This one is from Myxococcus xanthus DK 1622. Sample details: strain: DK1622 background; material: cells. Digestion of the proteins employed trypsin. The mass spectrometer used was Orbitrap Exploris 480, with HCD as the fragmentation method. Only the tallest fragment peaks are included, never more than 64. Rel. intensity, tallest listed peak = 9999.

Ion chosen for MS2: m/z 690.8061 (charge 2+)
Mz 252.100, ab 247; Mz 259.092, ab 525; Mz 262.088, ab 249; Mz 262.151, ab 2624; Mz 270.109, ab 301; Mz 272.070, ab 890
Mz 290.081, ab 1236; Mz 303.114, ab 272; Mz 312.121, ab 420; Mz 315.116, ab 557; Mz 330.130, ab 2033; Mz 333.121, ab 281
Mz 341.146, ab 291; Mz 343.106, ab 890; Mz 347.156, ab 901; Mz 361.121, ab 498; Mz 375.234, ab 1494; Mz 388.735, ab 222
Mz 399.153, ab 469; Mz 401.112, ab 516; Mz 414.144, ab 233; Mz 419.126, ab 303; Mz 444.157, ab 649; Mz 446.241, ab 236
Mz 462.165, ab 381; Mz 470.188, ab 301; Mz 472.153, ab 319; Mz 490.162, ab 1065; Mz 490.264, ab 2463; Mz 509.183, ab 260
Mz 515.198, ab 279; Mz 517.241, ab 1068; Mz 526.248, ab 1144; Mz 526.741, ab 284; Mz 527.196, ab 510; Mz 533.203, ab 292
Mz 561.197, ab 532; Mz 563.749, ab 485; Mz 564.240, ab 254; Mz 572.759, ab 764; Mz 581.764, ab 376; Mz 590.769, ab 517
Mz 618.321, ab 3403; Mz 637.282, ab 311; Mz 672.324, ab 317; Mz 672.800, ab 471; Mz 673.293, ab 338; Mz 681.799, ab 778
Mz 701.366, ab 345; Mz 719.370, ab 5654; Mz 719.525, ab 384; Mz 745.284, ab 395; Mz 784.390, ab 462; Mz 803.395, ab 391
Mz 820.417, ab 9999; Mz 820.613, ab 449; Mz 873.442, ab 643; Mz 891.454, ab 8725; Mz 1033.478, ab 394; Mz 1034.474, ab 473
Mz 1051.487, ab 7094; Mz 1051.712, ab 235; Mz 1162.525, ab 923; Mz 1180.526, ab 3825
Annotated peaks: int(EE) 259.092; int(EC[Carbamidomethyl]-28) 262.088; y2 262.151; int(EC[Carbamidomethyl]-18) 272.070; int(EC[Carbamidomethyl]) 290.081; b3-18 312.121; b3 330.130; int(C[Carbamidomethyl]AT) 333.121; int(EC[Carbamidomethyl]A-18) 343.106; int(EC[Carbamidomethyl]A) 361.121; y3 375.234; int(EEC[Carbamidomethyl]-18) 401.112; int(EEC[Carbamidomethyl]) 419.126; a4 462.165; b4-18 472.153; b4 490.162; y4 490.264; y9-18^2 517.241; y9^2 526.248; a5 533.203; b5 561.197; y10-18^2 581.764; y10^2 590.769; y5 618.321; p-18^2 681.799; y6-18 701.366; y6 719.370; b7-18 745.284; y7-17 803.395; y7 820.417; y8-18 873.442; y8 891.454; y9-18 1033.478; y9-18 13C 1034.474; y9 1051.487; y10-18 1162.525; y10 1180.526
Sequences that fit:
  AEEC[Carbamidomethyl]ATTQDISR 0.99
Monoisotopic mass: 1379.5987 Da; Mass error: -0.8 ppm; Intensity explained: 86%; Bonds covered: 9 of 11; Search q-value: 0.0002; Protein's organism: Myxococcus xanthus; Observed mass: 1379.598 Da; Cleavage: one end was not made by the enzyme